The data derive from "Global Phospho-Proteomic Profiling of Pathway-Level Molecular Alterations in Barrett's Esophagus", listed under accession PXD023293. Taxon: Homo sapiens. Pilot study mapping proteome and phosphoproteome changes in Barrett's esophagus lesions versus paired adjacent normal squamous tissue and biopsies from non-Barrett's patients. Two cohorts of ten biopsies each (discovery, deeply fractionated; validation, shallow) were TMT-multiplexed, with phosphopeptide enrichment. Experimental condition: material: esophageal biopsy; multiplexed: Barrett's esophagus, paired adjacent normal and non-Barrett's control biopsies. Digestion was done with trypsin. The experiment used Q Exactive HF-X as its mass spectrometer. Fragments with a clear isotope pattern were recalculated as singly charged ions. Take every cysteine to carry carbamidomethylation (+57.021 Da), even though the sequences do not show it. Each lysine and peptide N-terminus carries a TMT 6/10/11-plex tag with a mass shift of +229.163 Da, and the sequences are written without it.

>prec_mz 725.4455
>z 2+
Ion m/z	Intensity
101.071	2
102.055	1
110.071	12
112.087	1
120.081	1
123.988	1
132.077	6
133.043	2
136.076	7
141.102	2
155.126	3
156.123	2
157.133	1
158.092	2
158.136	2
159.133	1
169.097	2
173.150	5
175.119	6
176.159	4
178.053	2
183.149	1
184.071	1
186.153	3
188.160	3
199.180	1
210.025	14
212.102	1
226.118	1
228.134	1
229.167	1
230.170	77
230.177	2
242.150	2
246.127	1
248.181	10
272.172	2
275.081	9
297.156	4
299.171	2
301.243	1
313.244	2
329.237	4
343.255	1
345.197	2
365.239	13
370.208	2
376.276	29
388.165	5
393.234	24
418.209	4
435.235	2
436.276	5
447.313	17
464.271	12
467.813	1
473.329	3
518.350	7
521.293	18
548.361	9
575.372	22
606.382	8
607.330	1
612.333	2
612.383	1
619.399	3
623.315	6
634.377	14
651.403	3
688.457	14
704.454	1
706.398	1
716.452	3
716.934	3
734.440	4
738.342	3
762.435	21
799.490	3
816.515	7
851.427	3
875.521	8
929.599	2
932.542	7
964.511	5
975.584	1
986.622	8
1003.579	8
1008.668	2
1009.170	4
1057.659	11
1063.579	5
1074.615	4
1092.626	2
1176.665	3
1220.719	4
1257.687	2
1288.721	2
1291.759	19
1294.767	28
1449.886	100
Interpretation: YAGLQLGAAK
ID confidence: 99%
PTMs: only the fixed ones; Molecular formula: C61[13C]8H114N14[15N]2O17; Intensity explained: 65%; Bond coverage: 9 of 9; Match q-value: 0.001; Organism: Homo sapiens; Precursor neutral mass: 1448.876 Da
Explained peaks: 1449.89 -> precursor+; 230.17 -> cleaved tag; 376.28 -> y1+; 393.23 -> b1+; 575.37 -> y4+; 762.44 -> b5+; 521.29 -> b3+; 447.31 -> y2+; 688.46 -> y5+; 634.38 -> b4+; 365.24 -> a1+; 464.27 -> b2+; 1057.66 -> y9+; 875.52 -> b6+; 986.62 -> y8+; 1003.58 -> b8+; 606.38 -> a4+; 136.08 -> imm Y; 518.35 -> y3+; 932.54 -> b7+; 816.52 -> y6+; 436.28 -> a2+; 1074.62 -> b9+; 734.44 -> a5+; 716.93 -> precursor-NH3++; 799.49 -> y6-NH3+; 242.15 -> internal AGL; 929.60 -> y7+; 101.07 -> imm Q; 299.17 -> internal GLQ; 370.21 -> internal AGLQ; 975.58 -> a8+